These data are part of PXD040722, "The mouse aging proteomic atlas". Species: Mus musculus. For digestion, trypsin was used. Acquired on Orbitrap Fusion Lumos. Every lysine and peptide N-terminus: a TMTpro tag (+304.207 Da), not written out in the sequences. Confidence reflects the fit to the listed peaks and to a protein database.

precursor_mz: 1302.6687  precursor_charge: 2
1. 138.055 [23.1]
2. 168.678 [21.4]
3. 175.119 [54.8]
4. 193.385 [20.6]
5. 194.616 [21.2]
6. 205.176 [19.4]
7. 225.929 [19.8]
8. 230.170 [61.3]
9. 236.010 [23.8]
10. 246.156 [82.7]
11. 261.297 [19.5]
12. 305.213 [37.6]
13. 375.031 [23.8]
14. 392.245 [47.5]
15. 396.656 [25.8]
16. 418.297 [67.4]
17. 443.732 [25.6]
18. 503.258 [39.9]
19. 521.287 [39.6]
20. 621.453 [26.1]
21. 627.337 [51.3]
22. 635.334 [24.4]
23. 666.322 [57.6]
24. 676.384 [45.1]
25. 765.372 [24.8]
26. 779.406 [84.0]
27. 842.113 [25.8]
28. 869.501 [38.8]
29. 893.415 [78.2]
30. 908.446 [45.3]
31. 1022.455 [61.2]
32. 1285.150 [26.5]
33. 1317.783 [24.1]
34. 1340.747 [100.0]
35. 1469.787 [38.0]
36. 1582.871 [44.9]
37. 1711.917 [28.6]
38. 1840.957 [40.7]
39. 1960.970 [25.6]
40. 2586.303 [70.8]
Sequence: SENEEELEKELYQEAR (confidence 99%)
Molecular formula: C99[13C]14H180N24[15N]4O41 | Precursor error: +0.6 ppm | Backbone bonds with an ion: 14 of 15 | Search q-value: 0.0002 | Protein: Metaxin-1 (Mtx1, P47802) | Protein positions: 160-175 | Taxon: Mus musculus
Peak labels:
- 175.119: y1
- 246.156: y2
- 503.258: y4
- 666.322: y5
- 779.406: y6
- 908.446: y7
- 1340.747: y8
- 1469.787: y9
- 1582.871: y10
- 1711.917: y11
- 1840.957: y12
- 392.245: b1
- 521.287: b2
- 635.334: b3
- 893.415: b5
- 1022.455: b6
- 305.213: intact tag